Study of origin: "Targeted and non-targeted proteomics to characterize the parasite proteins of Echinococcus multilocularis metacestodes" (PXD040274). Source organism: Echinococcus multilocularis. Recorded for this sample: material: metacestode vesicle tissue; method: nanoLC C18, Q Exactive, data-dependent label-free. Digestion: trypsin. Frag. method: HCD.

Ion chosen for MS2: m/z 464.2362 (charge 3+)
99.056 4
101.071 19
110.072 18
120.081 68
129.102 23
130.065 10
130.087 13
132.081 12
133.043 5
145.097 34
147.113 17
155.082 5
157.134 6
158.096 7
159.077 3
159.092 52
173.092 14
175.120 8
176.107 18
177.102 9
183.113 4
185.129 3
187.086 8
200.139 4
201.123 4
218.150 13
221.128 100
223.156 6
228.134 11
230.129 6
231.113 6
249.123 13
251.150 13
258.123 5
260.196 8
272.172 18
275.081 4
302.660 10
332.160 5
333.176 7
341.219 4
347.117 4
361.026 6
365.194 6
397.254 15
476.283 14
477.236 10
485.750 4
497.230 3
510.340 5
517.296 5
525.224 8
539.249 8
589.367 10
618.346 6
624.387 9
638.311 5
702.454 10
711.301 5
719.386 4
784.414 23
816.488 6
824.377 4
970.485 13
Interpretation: TFTAWC(cam)NLHLK (0.99)
Monoisotopic mass: 1389.6863 Da; Intensity explained: 67%; Bonds covered: 8 of 10; Protein's organism: Echinococcus multilocularis; Order not shown by the fragments: T1-F2, T3-A4
Peak annotations: 110.072 (imm H), 120.081 (imm F), 129.102 (y1-H2O), 130.087 (y1-NH3), 133.043 (imm C(cam)), 145.097 (int. TA-CO), 147.113 (y1), 155.082 (int. TA-H2O), 159.092 (imm W), 173.092 (int. TA), 200.139 (int. NL-CO), 221.128 (a2), 223.156 (int. LH-CO), 228.134 (int. NL), 230.129 (int. AW-CO), 231.113 (b2-H2O), 249.123 (b2), 251.150 (int. LH), 258.123 (int. AW), 260.196 (y2), 275.081 (int. C(cam)N), 332.160 (b3-H2O), 347.117 (int. WC(cam)), 365.194 (int. NLH), 397.254 (y3), 477.236 (y7-NH3++), 485.750 (y7++), 510.340 (y4), 525.224 (int. C(cam)NLH), 624.387 (y5), 784.414 (y6), 970.485 (y7)